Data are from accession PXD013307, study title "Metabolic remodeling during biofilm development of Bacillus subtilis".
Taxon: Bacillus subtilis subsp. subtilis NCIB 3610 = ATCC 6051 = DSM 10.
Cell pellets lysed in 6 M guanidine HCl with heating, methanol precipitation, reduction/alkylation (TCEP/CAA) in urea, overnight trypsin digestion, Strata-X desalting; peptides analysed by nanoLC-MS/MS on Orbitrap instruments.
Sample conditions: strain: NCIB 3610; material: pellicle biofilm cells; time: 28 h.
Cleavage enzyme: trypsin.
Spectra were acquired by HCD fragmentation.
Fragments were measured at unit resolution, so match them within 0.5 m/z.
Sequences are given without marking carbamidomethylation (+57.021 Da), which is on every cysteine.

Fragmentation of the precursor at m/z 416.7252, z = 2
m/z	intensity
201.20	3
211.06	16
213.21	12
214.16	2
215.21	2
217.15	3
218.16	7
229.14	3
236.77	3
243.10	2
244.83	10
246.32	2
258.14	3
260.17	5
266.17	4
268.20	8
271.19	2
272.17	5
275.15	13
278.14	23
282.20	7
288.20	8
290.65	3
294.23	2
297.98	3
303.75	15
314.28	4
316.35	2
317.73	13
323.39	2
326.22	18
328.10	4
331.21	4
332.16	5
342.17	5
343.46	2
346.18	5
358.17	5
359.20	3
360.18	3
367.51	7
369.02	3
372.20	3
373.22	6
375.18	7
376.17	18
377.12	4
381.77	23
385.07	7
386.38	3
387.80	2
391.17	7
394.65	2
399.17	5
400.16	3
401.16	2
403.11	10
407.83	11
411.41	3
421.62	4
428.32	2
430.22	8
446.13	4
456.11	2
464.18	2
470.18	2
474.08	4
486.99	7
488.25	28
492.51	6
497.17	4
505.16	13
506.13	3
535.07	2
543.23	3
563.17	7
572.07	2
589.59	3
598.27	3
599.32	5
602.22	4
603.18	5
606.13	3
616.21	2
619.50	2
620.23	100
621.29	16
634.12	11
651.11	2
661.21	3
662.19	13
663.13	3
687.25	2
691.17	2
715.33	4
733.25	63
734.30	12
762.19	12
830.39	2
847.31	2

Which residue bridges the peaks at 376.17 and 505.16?
Here the gap is 128.99, a match for glutamate (E) with its residue mass of 129.04.

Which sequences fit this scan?
* VLDETGAK, high, 99%

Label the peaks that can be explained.
213.21 -> b2; 218.16 -> y2; 258.14 -> y3-NH3; 275.15 -> y3; 328.10 -> b3; 376.17 -> y4; 377.12 -> y4 iso1; 407.83 -> parent-H2O++; 488.25 -> y5-NH3; 505.16 -> y5; 506.13 -> y5 iso1; 602.22 -> y6-H2O; 603.18 -> y6-NH3; 620.23 -> y6; 621.29 -> y6 iso1; 715.33 -> y7-H2O; 733.25 -> y7; 734.30 -> y7 iso1

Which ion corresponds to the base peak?
It is y6 at m/z 620.23: the last 6 residues (DETGAK), charge 1+.

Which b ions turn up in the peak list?
b2 and b3.

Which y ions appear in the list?
y2, y3, y4, y5, y6 and y7.

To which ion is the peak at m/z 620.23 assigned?
m/z 620.23 is due to y6, that is, the last 6 residues (DETGAK), charge 1+.